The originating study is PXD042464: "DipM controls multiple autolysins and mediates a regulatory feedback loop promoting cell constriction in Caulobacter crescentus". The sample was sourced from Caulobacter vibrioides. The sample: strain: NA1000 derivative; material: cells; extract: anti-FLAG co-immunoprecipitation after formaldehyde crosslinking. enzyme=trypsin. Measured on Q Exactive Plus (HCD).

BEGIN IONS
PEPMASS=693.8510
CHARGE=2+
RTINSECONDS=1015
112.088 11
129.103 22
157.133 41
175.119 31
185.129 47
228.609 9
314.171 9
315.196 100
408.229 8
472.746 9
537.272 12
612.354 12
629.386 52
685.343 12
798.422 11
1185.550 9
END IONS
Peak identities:
112.088  imm. R-NH3
157.133  a2
175.119  y1
185.129  b2
314.171  b3
408.229  y7++
472.746  y8++
537.272  y9++
612.354  y5-NH3
629.386  y5
685.343  prec-NH3++
798.422  y7-NH3
1185.550  y10-NH3
Proposed sequence: ALEEEADGLRQR, very strong, 99%
Formula: C56H95N19O22; Calculated mass: 1385.6899 Da; Explained intensity: 67%; Cleavages seen: 6 of 11; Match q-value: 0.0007; Order taken from the database: A1-L2, A6-D7, G8-Q11